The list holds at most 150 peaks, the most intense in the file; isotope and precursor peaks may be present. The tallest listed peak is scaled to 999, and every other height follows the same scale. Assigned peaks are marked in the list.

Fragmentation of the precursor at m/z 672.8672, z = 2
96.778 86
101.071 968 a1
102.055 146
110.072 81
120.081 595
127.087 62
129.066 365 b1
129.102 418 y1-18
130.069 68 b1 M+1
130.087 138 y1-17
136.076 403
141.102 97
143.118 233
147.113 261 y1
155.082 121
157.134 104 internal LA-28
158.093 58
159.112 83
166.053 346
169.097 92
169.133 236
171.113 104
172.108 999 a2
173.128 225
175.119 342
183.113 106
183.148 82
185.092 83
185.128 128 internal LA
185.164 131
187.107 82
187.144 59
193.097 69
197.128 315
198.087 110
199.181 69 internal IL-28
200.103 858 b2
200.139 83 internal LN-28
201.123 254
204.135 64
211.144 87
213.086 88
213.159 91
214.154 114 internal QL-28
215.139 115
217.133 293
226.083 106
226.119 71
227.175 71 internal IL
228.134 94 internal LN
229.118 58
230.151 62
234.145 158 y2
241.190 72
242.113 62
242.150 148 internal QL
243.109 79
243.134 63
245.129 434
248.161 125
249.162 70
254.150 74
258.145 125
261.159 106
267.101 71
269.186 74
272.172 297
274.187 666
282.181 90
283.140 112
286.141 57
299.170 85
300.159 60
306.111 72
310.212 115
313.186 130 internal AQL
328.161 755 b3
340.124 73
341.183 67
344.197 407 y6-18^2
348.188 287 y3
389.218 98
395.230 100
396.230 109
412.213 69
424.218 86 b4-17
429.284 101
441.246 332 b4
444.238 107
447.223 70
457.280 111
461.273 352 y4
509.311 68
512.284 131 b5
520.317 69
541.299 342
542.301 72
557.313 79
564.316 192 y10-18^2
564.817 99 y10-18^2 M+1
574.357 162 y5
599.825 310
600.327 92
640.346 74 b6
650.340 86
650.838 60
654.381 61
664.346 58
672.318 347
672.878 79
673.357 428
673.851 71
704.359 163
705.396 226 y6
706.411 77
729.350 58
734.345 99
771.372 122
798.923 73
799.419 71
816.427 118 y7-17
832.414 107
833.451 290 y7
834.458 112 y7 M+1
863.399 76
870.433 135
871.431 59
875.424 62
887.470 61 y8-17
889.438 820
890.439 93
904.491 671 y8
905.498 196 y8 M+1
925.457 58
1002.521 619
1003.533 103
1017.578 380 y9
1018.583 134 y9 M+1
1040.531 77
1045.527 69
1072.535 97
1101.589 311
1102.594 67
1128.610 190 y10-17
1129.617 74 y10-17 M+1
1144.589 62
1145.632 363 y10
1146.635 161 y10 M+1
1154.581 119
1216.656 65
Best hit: [+57.0215]-AAQLAQMILNSK
Conf.: 0.90
Not ruled out: none in contention
Formula: C57H101N17O18S
Calculated mass: 1343.7231 Da
Backbone bonds with an ion: 11 of 11
Order not fixed by the main ion series: none

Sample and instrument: Recorded for this sample: organism: Synechococcus; treatment: cyanophage infection. Digestion of the proteins employed trypsin. The spectra come from Q Exactive, and fragmentation was by HCD.